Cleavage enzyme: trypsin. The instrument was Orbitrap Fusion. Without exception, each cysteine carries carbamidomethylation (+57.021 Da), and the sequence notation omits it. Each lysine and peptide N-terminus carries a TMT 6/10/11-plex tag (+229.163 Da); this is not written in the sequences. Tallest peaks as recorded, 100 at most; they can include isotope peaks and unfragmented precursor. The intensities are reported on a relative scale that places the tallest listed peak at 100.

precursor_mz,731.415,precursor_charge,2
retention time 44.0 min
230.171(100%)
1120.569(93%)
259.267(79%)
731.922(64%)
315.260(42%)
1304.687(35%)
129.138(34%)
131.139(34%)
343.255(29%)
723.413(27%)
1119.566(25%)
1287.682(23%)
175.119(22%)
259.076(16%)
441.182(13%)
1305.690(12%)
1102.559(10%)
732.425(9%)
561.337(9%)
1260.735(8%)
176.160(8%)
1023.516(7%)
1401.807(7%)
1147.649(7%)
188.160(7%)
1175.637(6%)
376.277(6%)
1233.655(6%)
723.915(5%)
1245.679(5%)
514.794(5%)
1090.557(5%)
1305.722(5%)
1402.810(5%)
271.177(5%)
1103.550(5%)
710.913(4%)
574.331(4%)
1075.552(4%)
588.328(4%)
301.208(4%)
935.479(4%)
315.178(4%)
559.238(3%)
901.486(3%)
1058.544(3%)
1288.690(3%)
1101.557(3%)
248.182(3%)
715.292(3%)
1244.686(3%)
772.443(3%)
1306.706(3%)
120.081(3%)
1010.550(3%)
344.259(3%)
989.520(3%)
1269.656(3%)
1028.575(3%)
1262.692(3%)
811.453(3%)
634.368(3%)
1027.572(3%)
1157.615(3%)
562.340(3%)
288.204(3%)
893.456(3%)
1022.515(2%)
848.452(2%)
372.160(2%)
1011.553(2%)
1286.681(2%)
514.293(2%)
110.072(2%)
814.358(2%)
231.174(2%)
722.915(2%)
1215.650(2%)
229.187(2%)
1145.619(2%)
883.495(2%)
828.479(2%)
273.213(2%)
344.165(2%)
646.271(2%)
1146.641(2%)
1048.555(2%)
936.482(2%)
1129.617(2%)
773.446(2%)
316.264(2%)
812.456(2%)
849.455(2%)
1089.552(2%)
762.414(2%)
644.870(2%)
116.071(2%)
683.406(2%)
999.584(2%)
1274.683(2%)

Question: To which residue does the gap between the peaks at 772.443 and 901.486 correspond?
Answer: It works out to 129.043, which fits glutamate (E) (residue mass 129.043).

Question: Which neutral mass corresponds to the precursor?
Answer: It comes to 1460.815 Da, via (m/z − 1.00728) × 2.

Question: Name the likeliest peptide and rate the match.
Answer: IPSSSAESSVIR
Estimated confidence: 90%

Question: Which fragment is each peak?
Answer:
  129.138 reporter
  131.139 reporter
  175.119 y1
  230.171 tag ion
  231.174 tag ion+i
  271.177 y2-NH3
  288.204 y2
  315.260 a1
  316.264 a1+i
  343.255 b1
  344.259 b1+i
  559.238 int. PSSSAE
  561.337 y5
  562.340 y5+i
  772.443 b6
  773.446 b6+i
  848.452 y8
  849.455 y8+i
  901.486 b7
  935.479 y9
  936.482 y9+i
  1022.515 y10
  1075.552 b9
  1101.557 y11-H2O
  1119.566 y11

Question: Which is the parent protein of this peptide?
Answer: Lon protease 1 (lon1, P37945), residues 279 to 290.